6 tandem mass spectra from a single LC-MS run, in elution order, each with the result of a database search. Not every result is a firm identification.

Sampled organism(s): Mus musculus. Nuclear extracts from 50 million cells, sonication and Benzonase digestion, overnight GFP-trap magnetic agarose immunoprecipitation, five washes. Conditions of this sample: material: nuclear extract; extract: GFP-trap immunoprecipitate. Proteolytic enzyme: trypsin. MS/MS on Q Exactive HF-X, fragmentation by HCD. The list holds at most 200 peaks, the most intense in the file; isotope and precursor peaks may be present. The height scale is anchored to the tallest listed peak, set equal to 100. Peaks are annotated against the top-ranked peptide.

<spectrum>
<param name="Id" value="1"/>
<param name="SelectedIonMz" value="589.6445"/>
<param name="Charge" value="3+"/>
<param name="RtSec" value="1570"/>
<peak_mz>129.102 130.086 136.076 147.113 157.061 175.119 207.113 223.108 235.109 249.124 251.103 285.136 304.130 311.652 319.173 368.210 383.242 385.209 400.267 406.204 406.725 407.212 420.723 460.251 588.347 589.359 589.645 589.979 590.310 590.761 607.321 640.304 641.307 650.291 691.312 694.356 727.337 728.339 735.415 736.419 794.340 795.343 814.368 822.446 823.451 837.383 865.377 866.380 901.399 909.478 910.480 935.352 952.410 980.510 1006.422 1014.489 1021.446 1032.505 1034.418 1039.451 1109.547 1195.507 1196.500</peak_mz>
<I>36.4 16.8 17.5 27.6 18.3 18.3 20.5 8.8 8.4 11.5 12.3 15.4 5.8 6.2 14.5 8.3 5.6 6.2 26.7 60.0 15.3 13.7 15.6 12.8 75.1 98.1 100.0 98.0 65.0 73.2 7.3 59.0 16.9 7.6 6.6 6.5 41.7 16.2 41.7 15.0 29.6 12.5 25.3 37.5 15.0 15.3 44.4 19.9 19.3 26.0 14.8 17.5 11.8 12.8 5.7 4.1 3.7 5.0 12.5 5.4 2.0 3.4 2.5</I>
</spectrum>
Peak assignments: 129.102: y1-H2O, 130.086: y1-NH3, 147.113: y1, 249.124: a2, 368.210: y6++, 383.242: y3-NH3, 400.267: y3, 420.723: b7-H2O++, 589.645: p+++, 589.979: p+++ isotope, 590.310: p+++ 2nd isotope, 735.415: y6, 736.419: y6 isotope, 822.446: y7, 823.451: y7 isotope, 909.478: y8, 910.480: y8 isotope, 980.510: y9, 1014.489: b9-H2O, 1032.505: b9, 1109.547: y10
Proposed peptides: {"EFRKPEASSFSTPRK": "high"}
From protein: Ribosomal L1 domain-containing protein 1 (Rsl1d1, Q8BVY0)

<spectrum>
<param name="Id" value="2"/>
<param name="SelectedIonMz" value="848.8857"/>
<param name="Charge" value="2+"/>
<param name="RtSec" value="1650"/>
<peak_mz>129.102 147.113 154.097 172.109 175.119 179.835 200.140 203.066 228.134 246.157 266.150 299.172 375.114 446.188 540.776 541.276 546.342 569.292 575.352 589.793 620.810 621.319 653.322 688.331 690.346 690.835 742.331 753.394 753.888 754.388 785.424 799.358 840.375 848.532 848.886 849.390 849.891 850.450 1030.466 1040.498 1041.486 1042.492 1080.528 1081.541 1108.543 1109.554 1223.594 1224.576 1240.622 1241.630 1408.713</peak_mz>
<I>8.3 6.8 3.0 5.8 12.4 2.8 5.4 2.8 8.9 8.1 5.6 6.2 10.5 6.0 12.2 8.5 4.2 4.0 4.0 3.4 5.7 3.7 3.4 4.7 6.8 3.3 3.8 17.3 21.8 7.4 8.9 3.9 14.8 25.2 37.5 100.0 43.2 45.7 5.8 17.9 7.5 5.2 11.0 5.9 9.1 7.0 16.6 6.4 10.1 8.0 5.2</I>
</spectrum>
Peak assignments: 129.102: y1-H2O, 147.113: y1, 203.066: b2, 375.114: b4, 575.352: y5, 653.322: y12-NH3++, 690.346: y13++, 840.375: p-NH3++, 848.886: p++, 1223.594: y11
Proposed peptides: {"DSDGVDGFEAEGKKDK": "fairly high"}
From protein: Zinc finger RNA-binding protein (Zfr, O88532)
Probable second peptide in the scan: NLAPHHASPDPPAPTSASDLHREK [z=3] - 228.134: b2, 299.172: b3, 1040.498: b10, 1240.622: y11, 1408.713: y13

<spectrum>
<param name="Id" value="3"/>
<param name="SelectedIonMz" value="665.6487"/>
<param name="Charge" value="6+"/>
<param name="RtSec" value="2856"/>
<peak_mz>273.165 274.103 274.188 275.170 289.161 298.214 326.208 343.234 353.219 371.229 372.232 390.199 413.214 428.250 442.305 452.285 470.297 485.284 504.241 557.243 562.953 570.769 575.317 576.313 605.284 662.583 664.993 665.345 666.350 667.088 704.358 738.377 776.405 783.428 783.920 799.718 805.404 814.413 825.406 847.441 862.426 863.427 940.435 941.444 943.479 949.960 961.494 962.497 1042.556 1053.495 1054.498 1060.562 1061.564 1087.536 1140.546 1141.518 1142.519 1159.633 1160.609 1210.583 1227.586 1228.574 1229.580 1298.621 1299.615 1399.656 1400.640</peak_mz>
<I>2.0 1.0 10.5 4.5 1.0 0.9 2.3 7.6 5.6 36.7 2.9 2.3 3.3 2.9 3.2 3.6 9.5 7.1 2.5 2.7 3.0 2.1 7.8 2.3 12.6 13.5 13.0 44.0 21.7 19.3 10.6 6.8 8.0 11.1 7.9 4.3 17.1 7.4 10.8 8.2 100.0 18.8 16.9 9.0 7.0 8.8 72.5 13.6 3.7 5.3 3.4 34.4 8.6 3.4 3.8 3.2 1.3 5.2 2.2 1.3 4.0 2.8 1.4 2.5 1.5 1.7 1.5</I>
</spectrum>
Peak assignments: 275.170: y3, 390.199: y4, 413.214: y8++, 570.769: y11++, 575.317: y6, 605.284: y12-H2O++, 738.377: y7, 825.406: y8, 940.435: y9, 941.444: y9 isotope, 1140.546: y11, 1227.586: y12, 1298.621: y13, 1299.615: y13 isotope, 1399.656: y14
Proposed peptides: {"NIDSSEGVEKDGHNPTGNGLHNGFLTASSLDSYGKDGAK": "fairly high"}

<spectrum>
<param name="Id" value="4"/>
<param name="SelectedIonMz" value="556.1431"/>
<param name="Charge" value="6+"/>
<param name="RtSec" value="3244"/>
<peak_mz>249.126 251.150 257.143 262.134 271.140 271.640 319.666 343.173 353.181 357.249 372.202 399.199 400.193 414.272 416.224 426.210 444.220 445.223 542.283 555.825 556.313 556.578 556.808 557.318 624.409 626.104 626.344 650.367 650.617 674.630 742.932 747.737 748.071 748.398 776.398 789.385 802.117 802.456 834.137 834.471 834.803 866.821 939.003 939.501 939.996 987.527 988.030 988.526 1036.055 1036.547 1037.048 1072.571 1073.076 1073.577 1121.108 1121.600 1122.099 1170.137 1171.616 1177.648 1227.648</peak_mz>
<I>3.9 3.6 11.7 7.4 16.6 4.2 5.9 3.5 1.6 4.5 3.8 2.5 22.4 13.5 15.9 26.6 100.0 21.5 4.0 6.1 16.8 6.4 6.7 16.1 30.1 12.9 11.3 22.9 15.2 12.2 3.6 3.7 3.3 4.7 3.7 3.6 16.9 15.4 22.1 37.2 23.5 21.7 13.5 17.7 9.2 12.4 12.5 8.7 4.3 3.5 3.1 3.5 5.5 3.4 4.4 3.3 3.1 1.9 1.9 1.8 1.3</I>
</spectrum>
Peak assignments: 262.134: b5-H2O++, 271.140: b5++, 271.640: b5++ isotope, 319.666: b6++, 343.173: b3, 353.181: internal GTPP, 357.249: y3, 414.272: y4, 416.224: a4, 426.210: b4-H2O, 444.220: b4, 445.223: b4 isotope, 624.409: y6, 834.137: y22+++, 834.471: y22+++ isotope, 834.803: y22+++ 2nd isotope
Proposed peptides: {"REGTPPPPPPPRDLTETYKPRPLDPLGPLK": "fairly high"}
From protein: Nuclear receptor corepressor 2 (Ncor2, Q9WU42)

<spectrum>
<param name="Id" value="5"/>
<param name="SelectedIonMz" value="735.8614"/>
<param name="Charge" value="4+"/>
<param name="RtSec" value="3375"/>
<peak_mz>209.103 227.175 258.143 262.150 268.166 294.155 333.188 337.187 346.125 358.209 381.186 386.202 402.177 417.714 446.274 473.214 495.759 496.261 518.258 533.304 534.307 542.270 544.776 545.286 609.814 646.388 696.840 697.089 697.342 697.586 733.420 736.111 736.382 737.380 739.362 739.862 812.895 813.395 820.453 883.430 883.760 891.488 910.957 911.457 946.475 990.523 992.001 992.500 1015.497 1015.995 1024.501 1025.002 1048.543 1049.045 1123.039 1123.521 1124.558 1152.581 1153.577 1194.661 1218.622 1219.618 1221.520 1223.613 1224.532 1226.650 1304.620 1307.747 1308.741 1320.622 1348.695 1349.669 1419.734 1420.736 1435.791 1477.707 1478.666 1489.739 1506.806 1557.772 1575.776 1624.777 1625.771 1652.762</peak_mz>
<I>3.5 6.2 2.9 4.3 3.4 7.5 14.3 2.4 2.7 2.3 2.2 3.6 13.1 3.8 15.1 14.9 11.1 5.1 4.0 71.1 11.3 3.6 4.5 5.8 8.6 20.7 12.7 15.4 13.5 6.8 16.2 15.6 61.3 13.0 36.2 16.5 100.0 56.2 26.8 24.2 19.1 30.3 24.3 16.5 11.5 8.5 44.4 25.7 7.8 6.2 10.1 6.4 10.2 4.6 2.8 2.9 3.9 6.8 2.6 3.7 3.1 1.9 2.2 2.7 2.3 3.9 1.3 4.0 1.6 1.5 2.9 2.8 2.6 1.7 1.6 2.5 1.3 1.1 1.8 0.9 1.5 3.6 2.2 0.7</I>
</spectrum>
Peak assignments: 258.143: y2-NH3, 294.155: b3, 381.186: b4, 386.202: y3-NH3, 495.759: b9++, 496.261: b9++ isotope, 518.258: y4, 544.776: y8++, 609.814: b11++, 696.840: y23++++, 697.089: y23++++ isotope, 697.342: y23++++ 2nd isotope, 697.586: y23++++ 3rd isotope, 1218.622: b11, 1219.618: b11 isotope, 1304.620: y10, 1489.739: b14
Proposed peptides: {"VGHSIRQPDVEVDGFSELRWDDQQK": "fairly high"}
From protein: Poly [ADP-ribose] polymerase (Parp1, Q921K2)

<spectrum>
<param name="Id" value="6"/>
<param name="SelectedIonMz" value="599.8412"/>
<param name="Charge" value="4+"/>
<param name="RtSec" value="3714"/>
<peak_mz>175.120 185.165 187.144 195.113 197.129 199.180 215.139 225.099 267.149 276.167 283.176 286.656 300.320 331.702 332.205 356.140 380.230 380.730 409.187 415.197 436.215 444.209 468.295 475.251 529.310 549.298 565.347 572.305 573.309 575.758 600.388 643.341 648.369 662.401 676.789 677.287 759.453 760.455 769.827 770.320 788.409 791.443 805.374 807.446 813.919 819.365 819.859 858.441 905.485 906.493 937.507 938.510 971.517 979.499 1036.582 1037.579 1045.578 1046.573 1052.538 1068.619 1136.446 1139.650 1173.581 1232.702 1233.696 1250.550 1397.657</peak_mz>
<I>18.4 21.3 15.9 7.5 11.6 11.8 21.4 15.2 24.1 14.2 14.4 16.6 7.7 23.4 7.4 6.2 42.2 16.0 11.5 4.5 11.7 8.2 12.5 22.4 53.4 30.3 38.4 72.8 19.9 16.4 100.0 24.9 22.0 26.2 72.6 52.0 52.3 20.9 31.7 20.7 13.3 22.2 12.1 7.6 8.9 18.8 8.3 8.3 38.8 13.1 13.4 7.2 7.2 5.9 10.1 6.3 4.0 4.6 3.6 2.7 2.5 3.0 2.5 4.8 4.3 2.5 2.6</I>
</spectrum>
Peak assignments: 187.144: a2, 197.129: b2-H2O, 215.139: b2, 286.656: y6++, 475.251: y5, 572.305: y6, 573.309: y6 isotope, 643.341: y7
Proposed peptides: {"TLLDRVKLESPTVSTLAPPSSGK": "low"}
Probable second peptide in the scan: VISHMLSSHGGEIFLHVLSSSR [z=4] - 175.120: y1, 436.215: y4, 549.298: y5, 648.369: y6, 1045.578: y9